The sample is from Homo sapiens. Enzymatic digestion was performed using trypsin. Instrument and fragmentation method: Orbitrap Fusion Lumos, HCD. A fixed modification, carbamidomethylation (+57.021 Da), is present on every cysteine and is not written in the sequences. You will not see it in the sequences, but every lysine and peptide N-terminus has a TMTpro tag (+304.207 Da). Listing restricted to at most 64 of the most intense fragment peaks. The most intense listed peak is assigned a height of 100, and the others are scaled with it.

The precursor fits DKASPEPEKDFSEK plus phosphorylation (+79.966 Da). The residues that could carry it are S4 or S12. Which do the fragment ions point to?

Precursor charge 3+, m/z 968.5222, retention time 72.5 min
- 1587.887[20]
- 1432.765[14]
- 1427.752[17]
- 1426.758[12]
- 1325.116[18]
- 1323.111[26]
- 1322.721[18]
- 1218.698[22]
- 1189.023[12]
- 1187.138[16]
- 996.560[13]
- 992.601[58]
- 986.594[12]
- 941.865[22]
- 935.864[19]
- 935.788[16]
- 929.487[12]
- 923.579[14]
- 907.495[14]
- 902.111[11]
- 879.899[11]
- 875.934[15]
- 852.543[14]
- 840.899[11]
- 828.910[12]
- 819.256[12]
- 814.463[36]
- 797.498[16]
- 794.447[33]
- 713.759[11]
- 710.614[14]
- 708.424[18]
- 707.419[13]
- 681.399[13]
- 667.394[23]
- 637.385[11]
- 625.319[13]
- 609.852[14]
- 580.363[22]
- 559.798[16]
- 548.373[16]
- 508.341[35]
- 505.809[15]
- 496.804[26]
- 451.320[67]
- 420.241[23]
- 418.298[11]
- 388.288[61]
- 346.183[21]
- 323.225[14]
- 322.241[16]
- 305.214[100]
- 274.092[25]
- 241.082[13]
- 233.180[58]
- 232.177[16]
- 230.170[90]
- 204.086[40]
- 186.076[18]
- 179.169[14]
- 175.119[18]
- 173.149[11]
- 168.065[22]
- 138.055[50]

S4 carries the modification: DKAS(ph)PEPEKDFSEK. y8²⁺ at 794.447, y4 at 814.463 and y8 at 1587.887 will fit S4 but will not fit S12.

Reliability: confident
What each peak is:
  451.320 y1
  580.363 y2
  667.394 y3
  814.463 y4
  929.487 y5
  681.399 y6²⁺
  1587.887 y8
  794.447 y8²⁺
  907.495 y10²⁺
  420.241 b1
  852.543 b2
  923.579 b3
  992.601 b4-H3PO4
  496.804 b4-H3PO4²⁺
  1218.698 b6-H3PO4
  609.852 b6-H3PO4²⁺
  996.560 b10-H3PO4²⁺
  935.864 precursor-H3PO4³⁺
  305.214 tag ion